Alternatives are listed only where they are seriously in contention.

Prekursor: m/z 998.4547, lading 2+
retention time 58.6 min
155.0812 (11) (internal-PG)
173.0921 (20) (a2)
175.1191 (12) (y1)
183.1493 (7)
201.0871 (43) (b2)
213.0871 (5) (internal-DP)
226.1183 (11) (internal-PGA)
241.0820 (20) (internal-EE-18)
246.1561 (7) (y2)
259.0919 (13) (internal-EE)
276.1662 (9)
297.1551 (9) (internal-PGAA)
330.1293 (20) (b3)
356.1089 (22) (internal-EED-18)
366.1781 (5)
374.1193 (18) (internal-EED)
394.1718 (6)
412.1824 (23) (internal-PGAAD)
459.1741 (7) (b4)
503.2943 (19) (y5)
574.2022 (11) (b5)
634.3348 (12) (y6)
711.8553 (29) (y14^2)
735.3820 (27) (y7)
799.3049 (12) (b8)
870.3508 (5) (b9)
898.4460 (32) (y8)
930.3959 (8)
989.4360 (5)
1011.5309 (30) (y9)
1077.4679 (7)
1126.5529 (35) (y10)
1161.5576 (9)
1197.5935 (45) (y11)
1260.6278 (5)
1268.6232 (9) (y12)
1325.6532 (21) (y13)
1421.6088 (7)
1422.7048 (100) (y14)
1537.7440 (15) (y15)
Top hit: AEEEDPGAADLYTMGTVAR (0.99)
Modified residues: none; Elemental formula: C83H130N22O33S; Theoretical neutral mass: 1994.8891 Da; Mass error: +2.9 ppm; Intensity explained: 91%; Cleavages seen: 15 of 18

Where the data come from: This sample is of Myxococcus xanthus DK 1622 origin. Recorded for this sample: strain: DK1622 derivative. Digested with trypsin. The mass spectrometer used for acquisition was Q Exactive.